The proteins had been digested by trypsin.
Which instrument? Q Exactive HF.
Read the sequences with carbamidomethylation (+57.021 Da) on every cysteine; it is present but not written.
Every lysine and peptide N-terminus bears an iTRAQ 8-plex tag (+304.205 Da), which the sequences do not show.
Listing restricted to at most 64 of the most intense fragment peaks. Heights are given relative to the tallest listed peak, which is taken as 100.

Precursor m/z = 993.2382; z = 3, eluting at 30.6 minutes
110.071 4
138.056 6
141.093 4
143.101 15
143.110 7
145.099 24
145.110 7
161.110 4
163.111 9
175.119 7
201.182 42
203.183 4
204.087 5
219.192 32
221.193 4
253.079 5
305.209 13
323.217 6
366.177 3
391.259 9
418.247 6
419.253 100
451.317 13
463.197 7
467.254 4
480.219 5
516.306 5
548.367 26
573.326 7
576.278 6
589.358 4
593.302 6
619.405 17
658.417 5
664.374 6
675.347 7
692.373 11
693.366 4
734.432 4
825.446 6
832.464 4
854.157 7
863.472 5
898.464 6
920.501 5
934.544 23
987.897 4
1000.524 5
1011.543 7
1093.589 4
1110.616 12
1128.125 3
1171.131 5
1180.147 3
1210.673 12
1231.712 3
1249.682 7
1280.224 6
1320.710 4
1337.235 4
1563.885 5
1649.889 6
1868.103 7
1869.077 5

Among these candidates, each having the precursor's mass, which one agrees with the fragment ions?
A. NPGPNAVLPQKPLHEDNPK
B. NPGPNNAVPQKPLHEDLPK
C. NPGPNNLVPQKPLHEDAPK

Candidate C. Matches among the b and y ions: 7 for A, 8 for B and 16 for C.

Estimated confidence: very strong, 99%
Fragment assignments:
b1	419.253
y2	548.367
y11++	934.544
y3	619.405
y1	451.317
tag ion	305.209
b8	1110.616
y8	1210.673
a1	391.259
b7	1011.543
b3	573.326
internal-PGPNNL	593.302
y18++	1280.224
b6	898.464
internal-PQK	658.417
y6	1000.524
y5	863.472
internal-PGPNN	480.219
b2	516.306
b16-H2O++	1171.131
y4	734.432
imm H	110.071
b8-NH3	1093.589
internal-PGPN	366.177
b16++	1180.147